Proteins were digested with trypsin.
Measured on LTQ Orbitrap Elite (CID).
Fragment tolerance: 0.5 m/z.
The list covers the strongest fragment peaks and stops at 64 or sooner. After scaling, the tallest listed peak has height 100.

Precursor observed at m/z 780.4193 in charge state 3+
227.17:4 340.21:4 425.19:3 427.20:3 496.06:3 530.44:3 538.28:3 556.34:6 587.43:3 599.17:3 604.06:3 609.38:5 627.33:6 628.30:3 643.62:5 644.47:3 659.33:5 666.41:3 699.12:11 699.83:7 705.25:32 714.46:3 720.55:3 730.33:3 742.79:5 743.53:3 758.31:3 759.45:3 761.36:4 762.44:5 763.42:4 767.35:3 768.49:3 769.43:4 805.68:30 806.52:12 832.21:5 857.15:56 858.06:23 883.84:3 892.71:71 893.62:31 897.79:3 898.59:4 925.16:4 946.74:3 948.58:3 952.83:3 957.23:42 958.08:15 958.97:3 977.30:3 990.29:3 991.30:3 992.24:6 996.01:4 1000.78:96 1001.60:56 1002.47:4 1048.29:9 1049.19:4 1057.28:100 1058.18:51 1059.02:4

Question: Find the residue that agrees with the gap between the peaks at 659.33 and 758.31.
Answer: The spacing of 98.98 matches valine (V), whose residue mass is 99.07.

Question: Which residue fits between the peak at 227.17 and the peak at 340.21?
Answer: Difference 113.04, in line with leucine or isoleucine (L/I) (residue mass 113.08).

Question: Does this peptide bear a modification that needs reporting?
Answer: Modifications to report: none.

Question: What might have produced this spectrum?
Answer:
* LLLSEACPLILDYHVALDNAR (0.99)

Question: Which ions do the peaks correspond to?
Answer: 227.17 is b2; 340.21 is b3; 427.20 is b4; 538.28 is b5-H2O; 556.34 is b5; 587.43 is y10++; 609.38 is b6-H2O; 627.33 is b6; 628.30 is b6 iso1; 659.33 is y6; 699.12 is y19-H2O+++; 705.25 is y19+++; 730.33 is b7; 758.31 is y7; 805.68 is y14++; 857.15 is y15++; 892.71 is y16++; 957.23 is y17++; 1000.78 is y18++; 1057.28 is y19++

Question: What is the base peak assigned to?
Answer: The ion y19++ gives the peak at m/z 1057.28; it corresponds to the last 19 residues (LSEACPLILDYHVALDNAR), charge 2+.

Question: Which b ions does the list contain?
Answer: b2, b3, b4, b5, b6 and b7.

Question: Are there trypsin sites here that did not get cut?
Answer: None.